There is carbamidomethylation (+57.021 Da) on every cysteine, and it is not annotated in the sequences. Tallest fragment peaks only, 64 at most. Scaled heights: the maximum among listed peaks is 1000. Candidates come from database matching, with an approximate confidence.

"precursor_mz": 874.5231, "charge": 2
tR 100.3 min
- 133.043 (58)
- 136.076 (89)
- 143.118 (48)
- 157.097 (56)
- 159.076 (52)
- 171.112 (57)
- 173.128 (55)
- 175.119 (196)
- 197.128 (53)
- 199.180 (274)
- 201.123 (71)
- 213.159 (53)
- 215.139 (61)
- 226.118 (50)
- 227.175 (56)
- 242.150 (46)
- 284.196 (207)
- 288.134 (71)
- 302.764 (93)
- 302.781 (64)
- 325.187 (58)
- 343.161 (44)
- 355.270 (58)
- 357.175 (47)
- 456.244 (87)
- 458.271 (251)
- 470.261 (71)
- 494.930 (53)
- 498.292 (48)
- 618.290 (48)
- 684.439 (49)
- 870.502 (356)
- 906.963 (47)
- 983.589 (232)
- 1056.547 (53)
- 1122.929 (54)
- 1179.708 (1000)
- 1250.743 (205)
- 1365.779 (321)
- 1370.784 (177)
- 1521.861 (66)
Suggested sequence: LLGVDAPVLGELLPVSR
Probability correct: 0.99
Formula: C80H138N20O23
Precursor mass error: +4.2 ppm
Bond coverage: 10 of 16
Measured neutral mass: 1747.032 Da
Ions assigned: 1179.708 y(11); 870.502 y(8); 1365.779 y(13); 199.180 a(2); 458.271 y(4); 983.589 y(9); 284.196 b(3); 1250.743 y(12); 175.119 y(1); 1521.861 y(15); 171.112 internal LG; 227.175 b(2); 157.097 internal GV; 197.128 internal PV; 213.159 internal VL; 684.439 y(6); 143.118 internal LG-CO; 498.292 b(5); 343.161 internal GVDA

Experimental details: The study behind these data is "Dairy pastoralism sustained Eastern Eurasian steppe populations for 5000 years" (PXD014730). Sample details: organism: Homo sapiens (ancient); material: dental calculus; extract: demineralized, SP3 protein extraction. Enzymatic digestion was performed using trypsin. Spectrometer: Q Exactive.